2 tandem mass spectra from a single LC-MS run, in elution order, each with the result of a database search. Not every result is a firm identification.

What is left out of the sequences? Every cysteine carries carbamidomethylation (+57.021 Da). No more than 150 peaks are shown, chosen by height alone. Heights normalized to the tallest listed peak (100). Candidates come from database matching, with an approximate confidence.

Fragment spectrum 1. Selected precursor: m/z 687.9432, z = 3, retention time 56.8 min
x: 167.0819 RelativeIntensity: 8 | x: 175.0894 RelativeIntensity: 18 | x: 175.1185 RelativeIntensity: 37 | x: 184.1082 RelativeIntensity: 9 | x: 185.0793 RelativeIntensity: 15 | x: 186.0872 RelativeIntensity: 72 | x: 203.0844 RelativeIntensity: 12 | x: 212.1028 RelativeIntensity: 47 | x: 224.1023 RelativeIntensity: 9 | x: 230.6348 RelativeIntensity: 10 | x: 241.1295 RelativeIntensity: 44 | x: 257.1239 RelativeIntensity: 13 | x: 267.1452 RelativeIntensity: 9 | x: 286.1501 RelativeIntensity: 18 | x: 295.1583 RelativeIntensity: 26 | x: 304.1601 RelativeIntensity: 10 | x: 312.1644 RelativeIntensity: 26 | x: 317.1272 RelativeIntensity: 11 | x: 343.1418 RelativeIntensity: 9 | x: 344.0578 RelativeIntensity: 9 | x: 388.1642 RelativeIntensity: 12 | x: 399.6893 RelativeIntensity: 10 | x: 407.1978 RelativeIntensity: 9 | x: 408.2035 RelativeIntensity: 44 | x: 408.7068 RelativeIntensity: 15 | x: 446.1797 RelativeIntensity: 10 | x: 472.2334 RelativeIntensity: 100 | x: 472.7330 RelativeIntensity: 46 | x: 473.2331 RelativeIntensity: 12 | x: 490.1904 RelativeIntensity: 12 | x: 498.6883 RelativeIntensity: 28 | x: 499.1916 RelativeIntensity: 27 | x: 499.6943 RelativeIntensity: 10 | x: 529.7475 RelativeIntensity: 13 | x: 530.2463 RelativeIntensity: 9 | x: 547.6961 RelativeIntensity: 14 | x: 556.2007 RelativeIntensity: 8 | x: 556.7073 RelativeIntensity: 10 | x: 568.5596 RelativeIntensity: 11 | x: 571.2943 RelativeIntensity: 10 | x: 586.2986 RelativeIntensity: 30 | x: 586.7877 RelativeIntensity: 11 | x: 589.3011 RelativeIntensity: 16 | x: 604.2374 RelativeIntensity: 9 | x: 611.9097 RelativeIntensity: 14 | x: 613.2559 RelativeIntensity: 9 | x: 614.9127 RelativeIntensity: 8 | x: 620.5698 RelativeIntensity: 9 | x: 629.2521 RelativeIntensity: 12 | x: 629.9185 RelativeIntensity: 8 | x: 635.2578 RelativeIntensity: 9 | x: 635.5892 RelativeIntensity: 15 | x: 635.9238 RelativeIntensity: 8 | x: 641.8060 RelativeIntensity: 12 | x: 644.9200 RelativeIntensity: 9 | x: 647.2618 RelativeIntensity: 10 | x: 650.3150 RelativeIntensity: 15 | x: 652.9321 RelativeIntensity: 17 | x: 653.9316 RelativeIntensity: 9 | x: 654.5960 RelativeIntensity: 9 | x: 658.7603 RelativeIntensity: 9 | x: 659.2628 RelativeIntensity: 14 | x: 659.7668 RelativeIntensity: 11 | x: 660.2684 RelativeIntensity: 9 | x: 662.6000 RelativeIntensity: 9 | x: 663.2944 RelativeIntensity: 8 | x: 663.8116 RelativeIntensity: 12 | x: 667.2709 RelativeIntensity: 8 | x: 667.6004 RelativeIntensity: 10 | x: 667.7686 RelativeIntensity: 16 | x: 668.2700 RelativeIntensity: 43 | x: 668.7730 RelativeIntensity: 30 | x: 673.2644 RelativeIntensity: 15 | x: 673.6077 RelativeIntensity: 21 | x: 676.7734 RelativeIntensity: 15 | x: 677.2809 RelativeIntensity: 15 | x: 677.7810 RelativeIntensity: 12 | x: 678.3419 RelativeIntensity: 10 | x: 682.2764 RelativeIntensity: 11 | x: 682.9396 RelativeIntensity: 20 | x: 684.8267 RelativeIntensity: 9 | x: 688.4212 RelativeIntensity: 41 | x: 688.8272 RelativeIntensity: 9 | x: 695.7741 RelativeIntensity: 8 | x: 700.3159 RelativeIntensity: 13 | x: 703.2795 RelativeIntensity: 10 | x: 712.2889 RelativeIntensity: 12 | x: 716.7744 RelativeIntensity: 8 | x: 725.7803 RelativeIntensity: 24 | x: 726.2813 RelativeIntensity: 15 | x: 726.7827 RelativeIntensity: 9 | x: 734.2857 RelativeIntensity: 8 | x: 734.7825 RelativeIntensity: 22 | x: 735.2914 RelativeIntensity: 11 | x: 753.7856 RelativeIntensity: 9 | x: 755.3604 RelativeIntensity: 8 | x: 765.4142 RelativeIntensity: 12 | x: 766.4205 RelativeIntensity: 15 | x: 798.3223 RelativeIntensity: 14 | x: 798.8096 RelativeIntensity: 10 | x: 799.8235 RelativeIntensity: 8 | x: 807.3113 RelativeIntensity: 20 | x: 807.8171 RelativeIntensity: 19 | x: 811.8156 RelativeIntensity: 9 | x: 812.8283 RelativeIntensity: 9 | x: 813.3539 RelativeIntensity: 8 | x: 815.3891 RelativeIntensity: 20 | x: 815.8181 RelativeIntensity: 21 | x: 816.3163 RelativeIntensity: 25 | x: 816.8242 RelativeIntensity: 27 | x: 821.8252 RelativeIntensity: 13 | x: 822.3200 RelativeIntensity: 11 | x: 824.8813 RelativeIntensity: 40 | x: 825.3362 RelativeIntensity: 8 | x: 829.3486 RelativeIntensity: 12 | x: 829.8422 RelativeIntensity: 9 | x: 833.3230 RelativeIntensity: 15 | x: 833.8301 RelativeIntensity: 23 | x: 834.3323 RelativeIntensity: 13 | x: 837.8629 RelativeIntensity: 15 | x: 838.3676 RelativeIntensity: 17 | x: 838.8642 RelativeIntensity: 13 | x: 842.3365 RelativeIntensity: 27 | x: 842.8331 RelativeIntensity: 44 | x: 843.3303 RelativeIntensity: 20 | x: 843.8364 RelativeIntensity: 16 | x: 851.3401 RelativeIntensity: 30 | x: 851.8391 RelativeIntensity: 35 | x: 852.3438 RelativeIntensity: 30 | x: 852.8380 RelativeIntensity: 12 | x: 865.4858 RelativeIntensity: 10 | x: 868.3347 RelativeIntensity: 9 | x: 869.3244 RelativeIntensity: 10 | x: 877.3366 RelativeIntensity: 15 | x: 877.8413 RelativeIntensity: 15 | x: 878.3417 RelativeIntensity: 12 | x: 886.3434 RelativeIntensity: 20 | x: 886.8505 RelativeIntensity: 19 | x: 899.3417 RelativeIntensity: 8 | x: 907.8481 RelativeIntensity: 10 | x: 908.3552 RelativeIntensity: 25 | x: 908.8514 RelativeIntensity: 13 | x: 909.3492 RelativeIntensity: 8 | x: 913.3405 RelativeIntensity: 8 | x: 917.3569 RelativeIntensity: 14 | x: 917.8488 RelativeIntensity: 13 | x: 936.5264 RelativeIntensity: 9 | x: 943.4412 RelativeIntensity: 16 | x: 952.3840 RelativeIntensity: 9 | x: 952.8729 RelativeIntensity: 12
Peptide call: GTAMAYDQIDGAPEERER + an iron(III) ion in place of three protons (+52.911 Da) (site open)
How sure: 0.90
Taxon: Bacillus atrophaeus
Assigned peaks: {"175.12": "y(1)", "212.10": "b(3)-H2O", "230.63": "y(3)++", "286.15": "y(2)-H2O", "295.16": "y(4)++", "304.16": "y(2)", "343.14": "b(4)-H2O", "399.69": "y(6)-NH3++", "408.20": "y(6)++", "408.71": "y(6)++ M+1", "472.23": "y(8)++", "472.73": "y(8)++ M+1", "473.23": "y(8)++ M+2", "529.75": "y(9)++", "530.25": "y(9)++ M+1", "571.29": "y(4)-H2O", "586.30": "y(10)++", "589.30": "y(4)", "641.81": "y(11)-NH3++", "650.32": "y(11)++", "682.28": "parent-NH3+++", "725.78": "y(12)-NH3++", "726.28": "y(12)-NH3++ M+1", "726.78": "y(12)-NH3++ M+2", "734.29": "y(12)++", "807.31": "y(13)-NH3++", "807.82": "y(13)-NH3++ M+1", "815.39": "y(6)", "815.82": "y(13)++", "816.32": "y(13)++ M+1", "816.82": "y(13)++ M+2", "842.34": "y(14)-H2O++", "842.83": "y(14)-NH3++", "843.33": "y(14)-NH3++ M+1", "843.84": "y(14)-NH3++ M+2", "851.34": "y(14)++", "851.84": "y(14)++ M+1", "852.34": "y(14)++ M+2", "852.84": "y(14)++ M+3", "907.85": "y(15)-H2O++", "908.36": "y(15)-NH3++", "908.85": "y(15)-NH3++ M+1", "909.35": "y(15)-NH3++ M+2", "943.44": "y(8)", "952.38": "y(16)++"}

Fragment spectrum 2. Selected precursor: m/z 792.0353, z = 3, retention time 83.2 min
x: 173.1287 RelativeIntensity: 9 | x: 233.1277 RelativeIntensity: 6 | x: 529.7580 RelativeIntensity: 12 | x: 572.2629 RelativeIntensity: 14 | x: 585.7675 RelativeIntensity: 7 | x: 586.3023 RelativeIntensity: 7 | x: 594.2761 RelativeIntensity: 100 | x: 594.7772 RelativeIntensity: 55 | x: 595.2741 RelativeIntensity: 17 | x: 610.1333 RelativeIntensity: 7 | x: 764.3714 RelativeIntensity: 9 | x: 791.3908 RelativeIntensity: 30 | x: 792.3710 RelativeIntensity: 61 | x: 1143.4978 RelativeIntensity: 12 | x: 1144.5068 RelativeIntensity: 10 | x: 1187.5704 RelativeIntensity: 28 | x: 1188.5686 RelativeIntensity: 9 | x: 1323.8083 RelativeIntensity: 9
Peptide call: no peptide assigned

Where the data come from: Sample species: Bacillus atrophaeus ATCC 9372. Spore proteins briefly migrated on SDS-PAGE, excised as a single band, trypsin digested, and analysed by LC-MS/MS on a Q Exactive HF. Experimental condition: strain: ATCC 9372; material: spores; extract: SDS-PAGE single band, trypsin digest. Protein cleavage by trypsin. Data were collected on Q Exactive HF.